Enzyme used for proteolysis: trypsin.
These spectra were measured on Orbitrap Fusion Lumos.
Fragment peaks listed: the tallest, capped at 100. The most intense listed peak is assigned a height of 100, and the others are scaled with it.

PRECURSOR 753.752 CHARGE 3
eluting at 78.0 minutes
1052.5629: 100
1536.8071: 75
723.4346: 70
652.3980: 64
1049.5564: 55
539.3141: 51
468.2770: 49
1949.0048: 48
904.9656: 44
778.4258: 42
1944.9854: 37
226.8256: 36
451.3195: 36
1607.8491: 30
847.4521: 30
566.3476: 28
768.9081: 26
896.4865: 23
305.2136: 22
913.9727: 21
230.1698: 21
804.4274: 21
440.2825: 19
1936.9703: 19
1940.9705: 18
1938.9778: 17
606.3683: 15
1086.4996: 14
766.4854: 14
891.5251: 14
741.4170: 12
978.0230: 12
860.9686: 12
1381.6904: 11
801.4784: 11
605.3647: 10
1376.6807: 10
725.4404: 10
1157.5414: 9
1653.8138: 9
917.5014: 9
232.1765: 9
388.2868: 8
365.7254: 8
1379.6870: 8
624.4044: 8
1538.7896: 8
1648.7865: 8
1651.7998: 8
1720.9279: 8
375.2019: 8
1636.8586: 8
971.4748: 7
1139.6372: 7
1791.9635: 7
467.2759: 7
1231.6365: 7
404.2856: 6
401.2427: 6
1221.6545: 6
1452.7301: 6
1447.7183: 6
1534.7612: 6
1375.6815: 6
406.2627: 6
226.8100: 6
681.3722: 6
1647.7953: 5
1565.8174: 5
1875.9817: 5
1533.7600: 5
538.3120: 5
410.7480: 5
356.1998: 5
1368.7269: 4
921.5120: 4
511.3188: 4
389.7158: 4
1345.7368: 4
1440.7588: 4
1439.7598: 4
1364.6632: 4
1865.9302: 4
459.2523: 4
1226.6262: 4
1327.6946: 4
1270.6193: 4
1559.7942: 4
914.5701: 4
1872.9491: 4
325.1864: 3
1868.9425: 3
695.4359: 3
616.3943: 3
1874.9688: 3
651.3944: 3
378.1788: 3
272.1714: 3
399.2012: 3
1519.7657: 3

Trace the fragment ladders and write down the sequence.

For the precursor at m/z 753.752 in charge state 3+, the neutral mass is 2258.234 Da.

y ladder as read from the C-terminus, with water plus a proton (19.018) as the base:
y1 451.3195: +432.3017 = K(+304.21)
y2 566.3476: +115.0281 = D
y3 681.3722: +115.0246 = D
y4 778.4258: +97.0536 = P
y ion 1221.6545: +443.2287 = an open gap
y ion 1368.7269: +147.0724 = F
y ion 1439.7598: +71.0329 = A
y ion 1536.8071: +97.0473 = P
y ion 1607.8491: +71.0420 = A
y ion 1720.9279: +113.0788 = L/I
y ion 1791.9635: +71.0356 = A
Whole peptide (MH+) minus the last y ion: 467.28 = Y with the terminal +304.21

b ions read from the N-terminal end; the starting point is a proton (1.007):
b1 468.2770: +467.2697 = Y with the terminal +304.21
b2 539.3141: +71.0371 = A
b3 652.3980: +113.0839 = L/I
b4 723.4346: +71.0366 = A
b6 891.5251: +168.0905 = a gap that may be A + P (this step gives no order)
b8 1139.6372: +248.1121 = a gap that may be F + T (this step gives no order)

The complement of y 1221.6545 lies 101.04 from b 1139.6372: T
The complement of y 778.4258 lies 342.19 from b 1139.6372: a gap that may be R + W (this step gives no order)

Reading, N- to C-terminus: [TMTpro]-YALAPAFT{342.19}PDDK[TMTpro] (unresolved stretches are given as masses). L is written for L/I.

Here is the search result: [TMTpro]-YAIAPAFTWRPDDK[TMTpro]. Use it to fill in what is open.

342.19 Da is WR, whose residues add up to 342.180.
Peptide mass: 2258.234 Da (calculated).

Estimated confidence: high, 99%
Fragment assignments:
y(1)+ 451.3195
y(2)+ 566.3476
y(3)+ 681.3722
y(4)+ 778.4258
y(4)++ 389.7158
y(7)+ 1221.6545
y(8)+ 1368.7269
y(9)+ 1439.7598
y(10)+ 1536.8071
y(10)++ 768.9081
y(11)+ 1607.8491
y(11)++ 804.4274
y(12)+ 1720.9279
y(12)++ 860.9686
y(13)+ 1791.9635
y(13)++ 896.4865
b(1)+ 468.2770
b(2)+ 539.3141
b(3)+ 652.3980
b(4)+ 723.4346
b(6)+ 891.5251
b(8)+ 1139.6372
b(10)++ 741.4170
b(12)++ 847.4521
b(13)++ 904.9656
y(5)-NH3+ 917.5014
y(5)-NH3++ 459.2523
a(1)+ 440.2825
a(2)+ 511.3188
a(3)+ 624.4044
a(4)+ 695.4359
cleaved tag 305.2136
y(9)+ iso1 1440.7588